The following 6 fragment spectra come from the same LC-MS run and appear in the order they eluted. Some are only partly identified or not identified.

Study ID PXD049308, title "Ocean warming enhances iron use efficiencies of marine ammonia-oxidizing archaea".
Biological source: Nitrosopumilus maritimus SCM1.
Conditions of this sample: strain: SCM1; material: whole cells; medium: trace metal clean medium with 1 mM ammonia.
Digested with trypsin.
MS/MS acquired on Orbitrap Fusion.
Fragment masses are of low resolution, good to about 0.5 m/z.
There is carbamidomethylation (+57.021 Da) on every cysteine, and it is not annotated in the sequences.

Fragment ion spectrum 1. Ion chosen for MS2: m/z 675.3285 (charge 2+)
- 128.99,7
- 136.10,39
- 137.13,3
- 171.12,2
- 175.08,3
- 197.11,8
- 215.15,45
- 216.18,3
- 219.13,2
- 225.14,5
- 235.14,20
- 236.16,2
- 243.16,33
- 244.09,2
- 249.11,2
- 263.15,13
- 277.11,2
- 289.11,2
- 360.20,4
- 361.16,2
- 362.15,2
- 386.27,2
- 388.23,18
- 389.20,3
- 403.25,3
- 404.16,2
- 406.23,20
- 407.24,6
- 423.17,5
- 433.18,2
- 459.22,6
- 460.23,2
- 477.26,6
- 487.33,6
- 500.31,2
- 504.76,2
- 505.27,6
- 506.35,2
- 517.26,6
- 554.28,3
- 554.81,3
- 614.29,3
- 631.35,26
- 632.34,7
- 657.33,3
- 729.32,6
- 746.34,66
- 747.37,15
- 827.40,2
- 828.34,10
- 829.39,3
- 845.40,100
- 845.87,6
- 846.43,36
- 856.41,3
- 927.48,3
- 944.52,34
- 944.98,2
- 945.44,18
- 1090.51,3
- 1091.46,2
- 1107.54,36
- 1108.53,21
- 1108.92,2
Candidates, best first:
- EIYVVDNNNNR 99%
Chemical formula: C56H88N18O21
Calculated mass: 1348.6371 Da
Matched intensity: 77%
Ions assigned:
| m/z | ion |
|---|---|
| 175.08 | y1 |
| 289.11 | y2 |
| 403.25 | y3 |
| 517.26 | y4 |
| 631.35 | y5 |
| 746.34 | y6 |
| 845.40 | y7 |
| 423.17 | y7^2 |
| 944.52 | y8 |
| 1107.54 | y9 |
| 554.28 | y9^2 |
| 243.16 | b2 |
| 406.23 | b3 |
| 505.27 | b4 |
| 500.31 | y4-17 |
| 614.29 | y5-17 |
| 729.32 | y6-17 |
| 827.40 | y7-18 |
| 828.34 | y7-17 |
| 927.48 | y8-17 |
| 1090.51 | y9-17 |
| 225.14 | b2-18 |
| 388.23 | b3-18 |
| 487.33 | b4-18 |
| 215.15 | a2 |
| 477.26 | a4 |
| 136.10 | immonium Y |
| 407.24 | b3 isotope |
| 506.35 | b4 isotope |
| 632.34 | y5 isotope |
| 747.37 | y6 isotope |
| 829.39 | y7-17 isotope |
| 1091.46 | y9-17 isotope |
| 1108.53 | y9 isotope |

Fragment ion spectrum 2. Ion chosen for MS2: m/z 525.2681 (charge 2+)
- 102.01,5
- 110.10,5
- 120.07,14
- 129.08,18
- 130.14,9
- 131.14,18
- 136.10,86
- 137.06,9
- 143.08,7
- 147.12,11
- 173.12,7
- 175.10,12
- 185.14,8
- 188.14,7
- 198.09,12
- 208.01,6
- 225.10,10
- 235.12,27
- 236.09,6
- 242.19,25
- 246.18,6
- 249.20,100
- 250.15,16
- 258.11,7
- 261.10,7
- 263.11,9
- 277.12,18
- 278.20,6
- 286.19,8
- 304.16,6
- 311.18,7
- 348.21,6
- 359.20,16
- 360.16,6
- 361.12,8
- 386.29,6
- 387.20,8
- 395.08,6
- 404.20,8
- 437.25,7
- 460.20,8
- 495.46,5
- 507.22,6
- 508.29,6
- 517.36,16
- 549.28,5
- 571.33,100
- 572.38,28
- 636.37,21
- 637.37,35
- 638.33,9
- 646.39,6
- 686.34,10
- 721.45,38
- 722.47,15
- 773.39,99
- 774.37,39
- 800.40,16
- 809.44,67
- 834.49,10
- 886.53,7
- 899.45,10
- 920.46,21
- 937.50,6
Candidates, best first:
- YISDPDLAR 99%
Chemical formula: C46H72N12O16
Calculated mass: 1048.5189 Da
Matched intensity: 39%
Ions assigned:
| m/z | ion |
|---|---|
| 175.10 | y1 |
| 246.18 | y2 |
| 359.20 | y3 |
| 571.33 | y5 |
| 286.19 | y5^2 |
| 686.34 | y6 |
| 773.39 | y7 |
| 387.20 | y7^2 |
| 886.53 | y8 |
| 277.12 | b2 |
| 249.20 | a2 |
| 572.38 | y5 isotope |
| 774.37 | y7 isotope |

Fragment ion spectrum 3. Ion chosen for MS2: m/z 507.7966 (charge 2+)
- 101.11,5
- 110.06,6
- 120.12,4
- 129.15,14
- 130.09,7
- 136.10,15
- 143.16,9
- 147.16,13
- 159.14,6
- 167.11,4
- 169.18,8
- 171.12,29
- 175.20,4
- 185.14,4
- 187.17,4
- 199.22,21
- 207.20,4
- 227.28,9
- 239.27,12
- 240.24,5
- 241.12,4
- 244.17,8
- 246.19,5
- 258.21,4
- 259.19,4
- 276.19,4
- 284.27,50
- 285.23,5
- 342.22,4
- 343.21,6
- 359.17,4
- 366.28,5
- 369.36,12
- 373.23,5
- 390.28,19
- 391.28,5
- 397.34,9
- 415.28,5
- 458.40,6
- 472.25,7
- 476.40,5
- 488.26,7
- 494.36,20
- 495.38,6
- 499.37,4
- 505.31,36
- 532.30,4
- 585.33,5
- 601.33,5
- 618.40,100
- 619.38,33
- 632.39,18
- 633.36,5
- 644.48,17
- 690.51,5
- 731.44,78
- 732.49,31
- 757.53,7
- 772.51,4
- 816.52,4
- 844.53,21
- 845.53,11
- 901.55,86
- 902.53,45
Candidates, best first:
- IGLIIDNEK 99%
Chemical formula: C45H79N11O15
Calculated mass: 1013.5757 Da
Matched intensity: 70%
Ions assigned:
| m/z | ion |
|---|---|
| 147.16 | y1 |
| 276.19 | y2 |
| 390.28 | y3 |
| 505.31 | y4 |
| 618.40 | y5 |
| 731.44 | y6 |
| 366.28 | y6^2 |
| 844.53 | y7 |
| 901.55 | y8 |
| 171.12 | b2 |
| 284.27 | b3 |
| 397.34 | b4 |
| 129.15 | y1-18 |
| 258.21 | y2-18 |
| 373.23 | y3-17 |
| 488.26 | y4-17 |
| 244.17 | y4-18^2 |
| 601.33 | y5-17 |
| 143.16 | a2 |
| 369.36 | a4 |
| 391.28 | y3 isotope |
| 619.38 | y5 isotope |
| 732.49 | y6 isotope |
| 845.53 | y7 isotope |
| 902.53 | y8 isotope |

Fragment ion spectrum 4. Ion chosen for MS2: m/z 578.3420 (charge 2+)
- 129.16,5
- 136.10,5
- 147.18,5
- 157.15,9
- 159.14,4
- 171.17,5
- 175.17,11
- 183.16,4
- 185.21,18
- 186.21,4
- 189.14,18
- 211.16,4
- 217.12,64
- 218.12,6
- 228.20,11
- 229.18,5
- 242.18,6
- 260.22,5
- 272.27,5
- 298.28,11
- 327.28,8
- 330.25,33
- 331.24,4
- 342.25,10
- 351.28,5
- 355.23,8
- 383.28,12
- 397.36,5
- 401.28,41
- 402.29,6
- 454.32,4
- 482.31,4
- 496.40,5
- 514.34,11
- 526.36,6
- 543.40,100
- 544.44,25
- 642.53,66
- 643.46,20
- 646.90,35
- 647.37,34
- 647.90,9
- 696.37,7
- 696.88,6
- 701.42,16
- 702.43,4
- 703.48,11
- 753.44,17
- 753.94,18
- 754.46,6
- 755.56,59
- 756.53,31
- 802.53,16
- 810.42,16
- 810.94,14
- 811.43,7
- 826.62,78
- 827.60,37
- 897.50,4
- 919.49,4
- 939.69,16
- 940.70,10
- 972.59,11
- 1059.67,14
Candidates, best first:
- SEIAIVPISAR 99%
Chemical formula: C51H90N14O16
Calculated mass: 1154.6659 Da
Matched intensity: 64%
Ions assigned:
| m/z | ion |
|---|---|
| 175.17 | y1 |
| 543.40 | y5 |
| 272.27 | y5^2 |
| 642.53 | y6 |
| 755.56 | y7 |
| 826.62 | y8 |
| 939.69 | y9 |
| 217.12 | b2 |
| 330.25 | b3 |
| 401.28 | b4 |
| 514.34 | b5 |
| 157.15 | y1-18 |
| 228.20 | y2-18 |
| 526.36 | y5-17 |
| 383.28 | b4-18 |
| 496.40 | b5-18 |
| 189.14 | a2 |
| 402.29 | b4 isotope |
| 544.44 | y5 isotope |
| 643.46 | y6 isotope |
| 756.53 | y7 isotope |
| 827.60 | y8 isotope |
| 940.70 | y9 isotope |

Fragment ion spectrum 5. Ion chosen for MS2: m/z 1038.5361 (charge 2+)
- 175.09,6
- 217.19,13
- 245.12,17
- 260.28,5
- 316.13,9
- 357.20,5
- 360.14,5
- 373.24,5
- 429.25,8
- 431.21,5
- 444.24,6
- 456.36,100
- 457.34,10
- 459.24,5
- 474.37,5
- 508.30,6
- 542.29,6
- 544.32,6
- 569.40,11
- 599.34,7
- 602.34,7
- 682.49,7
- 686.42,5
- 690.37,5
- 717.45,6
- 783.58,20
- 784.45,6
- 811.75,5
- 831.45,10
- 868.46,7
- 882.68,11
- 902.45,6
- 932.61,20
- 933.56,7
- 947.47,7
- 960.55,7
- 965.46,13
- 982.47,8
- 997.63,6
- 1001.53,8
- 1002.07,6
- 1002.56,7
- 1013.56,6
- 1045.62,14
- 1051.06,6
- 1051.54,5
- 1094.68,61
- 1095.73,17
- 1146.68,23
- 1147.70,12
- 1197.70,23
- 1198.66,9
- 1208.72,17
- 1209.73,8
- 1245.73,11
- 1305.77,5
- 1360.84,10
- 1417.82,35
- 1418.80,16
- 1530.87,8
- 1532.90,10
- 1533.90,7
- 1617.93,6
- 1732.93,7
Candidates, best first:
- FKAEKEENSPDMTIIVPK 60%
- something else 40%
Ions assigned:
| m/z | ion |
|---|---|
| 456.36 | y4 |
| 569.40 | y5 |
| 1013.56 | y9 |
| 783.58 | y7-18 |
| 1197.70 | y11-17 |
| 459.24 | b4-17 |
| 1045.62 | b9-18 |
| 965.46 | b17^2 or y17^2 |
| 457.34 | y4 isotope |
| 1198.66 | y11-17 isotope |

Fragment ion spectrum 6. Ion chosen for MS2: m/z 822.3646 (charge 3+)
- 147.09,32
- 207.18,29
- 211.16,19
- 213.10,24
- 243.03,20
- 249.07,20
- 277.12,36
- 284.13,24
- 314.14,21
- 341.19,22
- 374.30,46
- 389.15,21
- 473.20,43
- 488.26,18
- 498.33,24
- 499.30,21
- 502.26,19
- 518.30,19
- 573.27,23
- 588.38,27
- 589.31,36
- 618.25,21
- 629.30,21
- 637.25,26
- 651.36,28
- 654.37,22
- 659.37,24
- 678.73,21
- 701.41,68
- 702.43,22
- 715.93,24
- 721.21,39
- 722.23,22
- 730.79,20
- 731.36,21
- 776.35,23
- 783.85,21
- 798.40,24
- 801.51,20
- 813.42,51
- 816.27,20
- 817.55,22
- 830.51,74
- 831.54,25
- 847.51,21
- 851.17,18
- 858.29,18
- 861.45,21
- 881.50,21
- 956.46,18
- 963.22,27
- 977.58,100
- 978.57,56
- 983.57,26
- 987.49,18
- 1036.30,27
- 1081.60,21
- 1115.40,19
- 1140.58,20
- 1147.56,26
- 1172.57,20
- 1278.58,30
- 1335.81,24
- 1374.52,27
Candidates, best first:
- DAQNVPDTSMNEVSHATVCFSR 60%
- something else 40%
Ions assigned:
| m/z | ion |
|---|---|
| 977.58 | y8 |
| 701.41 | b13^2 |
| 978.57 | y8 isotope |